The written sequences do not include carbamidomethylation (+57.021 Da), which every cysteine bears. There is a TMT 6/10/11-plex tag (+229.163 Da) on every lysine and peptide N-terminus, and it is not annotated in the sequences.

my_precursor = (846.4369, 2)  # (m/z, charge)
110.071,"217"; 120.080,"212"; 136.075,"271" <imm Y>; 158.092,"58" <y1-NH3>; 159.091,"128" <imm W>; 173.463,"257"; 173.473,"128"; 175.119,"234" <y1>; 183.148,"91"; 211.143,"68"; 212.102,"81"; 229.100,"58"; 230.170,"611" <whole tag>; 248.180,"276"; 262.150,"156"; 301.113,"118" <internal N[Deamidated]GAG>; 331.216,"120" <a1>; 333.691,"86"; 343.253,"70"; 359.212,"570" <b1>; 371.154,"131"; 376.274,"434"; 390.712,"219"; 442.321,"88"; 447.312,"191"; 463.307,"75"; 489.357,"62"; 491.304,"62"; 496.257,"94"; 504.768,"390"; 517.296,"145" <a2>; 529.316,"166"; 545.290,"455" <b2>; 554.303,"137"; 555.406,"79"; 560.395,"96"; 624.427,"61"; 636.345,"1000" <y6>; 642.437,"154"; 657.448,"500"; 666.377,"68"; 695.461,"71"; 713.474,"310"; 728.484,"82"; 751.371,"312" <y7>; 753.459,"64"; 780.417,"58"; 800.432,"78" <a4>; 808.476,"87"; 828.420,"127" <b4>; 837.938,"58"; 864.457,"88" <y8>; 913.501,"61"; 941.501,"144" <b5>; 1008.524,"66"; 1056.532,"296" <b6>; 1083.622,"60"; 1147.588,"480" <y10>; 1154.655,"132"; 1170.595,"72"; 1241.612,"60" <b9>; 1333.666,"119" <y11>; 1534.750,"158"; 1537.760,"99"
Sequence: EWPWLN[Deamidated]GAGYLR
How sure: 0.99
Lower-ranked matches: none in contention
Mods: deamidation on N6 | Precursor error: -4.6 ppm | Cleavages seen: 7 of 11 | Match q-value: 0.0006 | Source protein: 3-isopropylmalate dehydratase (CTHT_0030240, G0S3Q4) | Protein positions: 742-753 | Species: Chaetomium thermophilum | Measured neutral mass: 1690.859 Da | Order taken from the database: P3-W4, G7-G9, Y10-L11

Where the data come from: This sample is of Thermochaetoides thermophila origin. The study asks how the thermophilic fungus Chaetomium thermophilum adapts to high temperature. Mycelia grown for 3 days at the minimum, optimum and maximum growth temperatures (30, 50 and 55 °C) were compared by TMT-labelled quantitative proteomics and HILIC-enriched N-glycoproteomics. Sample details: strain: CGMCC 3.17990; material: mycelium; medium: CCM medium; time: 3 days growth; temperature: 30, 50 and 55 °C mixed in one TMT set; fraction: 9. Digestion was done with trypsin. MS2 spectra: HCD, acquired on Q Exactive Plus.